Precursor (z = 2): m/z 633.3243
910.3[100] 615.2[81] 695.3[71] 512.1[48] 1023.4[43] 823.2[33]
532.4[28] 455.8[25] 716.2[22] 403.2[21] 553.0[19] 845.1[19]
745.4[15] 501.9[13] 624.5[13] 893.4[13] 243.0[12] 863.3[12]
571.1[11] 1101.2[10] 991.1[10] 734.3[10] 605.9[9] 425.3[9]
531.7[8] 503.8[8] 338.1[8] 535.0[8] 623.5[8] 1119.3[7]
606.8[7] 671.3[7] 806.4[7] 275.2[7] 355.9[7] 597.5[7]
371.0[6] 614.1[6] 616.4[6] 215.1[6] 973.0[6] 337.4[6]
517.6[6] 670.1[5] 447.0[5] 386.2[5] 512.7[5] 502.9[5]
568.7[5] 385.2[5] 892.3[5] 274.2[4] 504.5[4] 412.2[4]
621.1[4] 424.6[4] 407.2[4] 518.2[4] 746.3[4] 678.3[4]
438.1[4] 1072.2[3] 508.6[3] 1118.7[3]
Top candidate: EILSQYEQQK - firm
PTMs: none
Elemental formula: C55H88N14O20
Monoisotopic mass: 1264.6299 Da
Matched intensity: 62%
Bonds covered: 8 of 9
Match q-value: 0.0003
Protein: Tetratricopeptide TPR_2 repeat protein (Amuc_1240, B2URI0)
Protein positions: 280-289
Protein's organism: Akkermansia muciniphila
Observed mass: 1264.634 Da
Order not fixed by the main ion series: Q9-K10
Ions assigned: 215.1: a2 | 243.0: b2 | 275.2: y2 | 338.1: b3-H2O | 385.2: y3-H2O | 386.2: y3-NH3 | 403.2: y3 | 412.2: y6^2+ | 425.3: b4-H2O | 455.8: y7^2+ | 512.1: y8^2+ | 532.4: y4 | 568.7: y9^2+ | 571.1: b5 | 624.5: p-H2O^2+ | 678.3: y5-NH3 | 695.3: y5 | 716.2: b6-H2O | 734.3: b6 | 823.2: y6 | 845.1: b7-H2O | 863.3: b7 | 892.3: y7-H2O | 893.4: y7-NH3 | 910.3: y7 | 1023.4: y8

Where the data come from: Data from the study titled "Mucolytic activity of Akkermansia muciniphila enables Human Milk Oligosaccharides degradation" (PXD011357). The sample was sourced from Akkermansia muciniphila ATCC BAA-835. Sample details: strain: Muc T (ATCC BAA-835); material: cells; genotype: wild type; medium: basal medium with 0.5% purified mucin; time: 15 h. The enzyme used for digestion was trypsin. Fragmentation: CID; instrument: LTQ Orbitrap. Fragments were measured at unit resolution, so match them within 0.5 m/z.